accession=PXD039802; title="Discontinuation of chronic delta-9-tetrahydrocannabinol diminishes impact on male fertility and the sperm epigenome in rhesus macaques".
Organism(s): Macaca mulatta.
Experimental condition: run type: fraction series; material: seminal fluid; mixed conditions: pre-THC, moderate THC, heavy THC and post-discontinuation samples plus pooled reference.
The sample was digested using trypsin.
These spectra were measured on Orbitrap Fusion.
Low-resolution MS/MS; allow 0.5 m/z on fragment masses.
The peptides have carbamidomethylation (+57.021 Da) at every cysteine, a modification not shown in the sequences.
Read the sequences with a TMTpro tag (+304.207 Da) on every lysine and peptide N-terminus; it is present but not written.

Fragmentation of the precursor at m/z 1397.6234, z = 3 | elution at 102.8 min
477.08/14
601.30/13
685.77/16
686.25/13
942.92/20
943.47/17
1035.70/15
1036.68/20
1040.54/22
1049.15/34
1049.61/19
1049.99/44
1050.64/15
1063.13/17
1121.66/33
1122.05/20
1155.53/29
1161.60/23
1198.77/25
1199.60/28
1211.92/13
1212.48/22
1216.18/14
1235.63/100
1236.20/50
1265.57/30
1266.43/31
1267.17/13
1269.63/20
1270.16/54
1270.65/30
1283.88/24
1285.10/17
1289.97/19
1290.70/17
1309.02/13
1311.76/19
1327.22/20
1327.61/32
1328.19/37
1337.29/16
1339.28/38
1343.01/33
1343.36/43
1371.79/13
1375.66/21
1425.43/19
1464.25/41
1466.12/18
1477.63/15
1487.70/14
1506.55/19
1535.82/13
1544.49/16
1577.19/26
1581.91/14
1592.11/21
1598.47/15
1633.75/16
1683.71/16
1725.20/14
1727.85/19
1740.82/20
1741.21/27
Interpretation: GDACKDDFDHDNVPDIDDICPENVDISETDF
Conf.: 99%
Formula: C164[13C]14H266N40[15N]4O68S2 | Monoisotopic mass: 4189.8502 Da | Mass error: -0.4 ppm | Share of listed intensity explained: 27% | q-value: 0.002
Peak annotations:
b2: 477.08
b7++: 685.77
b11++: 942.92
b13++: 1049.99
b15++: 1155.53
b26+++: 1198.77
b16++: 1212.48
y11: 1265.57
b17++: 1269.63
b28+++: 1270.65
b18++: 1327.22
b30+++: 1343.01
y12: 1425.43
b22++: 1577.19
b23++: 1633.75
b24++: 1683.71
b25++: 1741.21